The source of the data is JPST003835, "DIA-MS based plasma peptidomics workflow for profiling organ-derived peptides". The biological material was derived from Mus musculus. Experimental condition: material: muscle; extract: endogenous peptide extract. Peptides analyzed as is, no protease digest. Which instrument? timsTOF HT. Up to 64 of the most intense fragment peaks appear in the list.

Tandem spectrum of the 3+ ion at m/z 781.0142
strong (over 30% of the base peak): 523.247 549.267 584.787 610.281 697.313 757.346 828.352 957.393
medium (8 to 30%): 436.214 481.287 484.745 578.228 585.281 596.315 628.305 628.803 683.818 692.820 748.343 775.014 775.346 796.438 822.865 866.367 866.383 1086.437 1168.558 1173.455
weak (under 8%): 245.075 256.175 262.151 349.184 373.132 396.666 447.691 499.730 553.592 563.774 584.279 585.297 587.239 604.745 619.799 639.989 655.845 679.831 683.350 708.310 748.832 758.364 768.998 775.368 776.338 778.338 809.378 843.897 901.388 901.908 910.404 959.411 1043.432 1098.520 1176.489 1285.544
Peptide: VRPQDSIGDEASEEMSSSSSSR
Probability: 0.99
Molecular formula: C90H149N29O42S | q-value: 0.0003 | Measured neutral mass: 2340.021 Da | Stretches of unproven order: V1-R2, P3-Q4, G8-D9, S21-R22
Matched peaks: 262.15 (y2); 349.18 (y3); 436.21 (y4); 523.25 (y5); 610.28 (y6); 697.31 (y7); 828.35 (y8); 957.39 (y9); 1086.44 (y10); 1173.46 (y11); 587.24 (y11++); 1043.43 (y20++); 256.18 (b2); 481.29 (b4); 596.32 (b5); 683.35 (b6); 796.44 (b7); 484.75 (b9++); 549.27 (b10++); 1168.56 (b11); 584.79 (b11++); 628.31 (b12++); 692.82 (b13++); 757.35 (b14++); 822.87 (b15++); 866.38 (b16++); 578.23 (y11-H2O++); 683.82 (b13-H2O++); 748.34 (b14-H2O++); 748.83 (b14-NH3++); 901.39 (b17-NH3++); 775.01 (precursor-H2O+++); 775.35 (precursor-NH3+++); 245.08 (int. DE)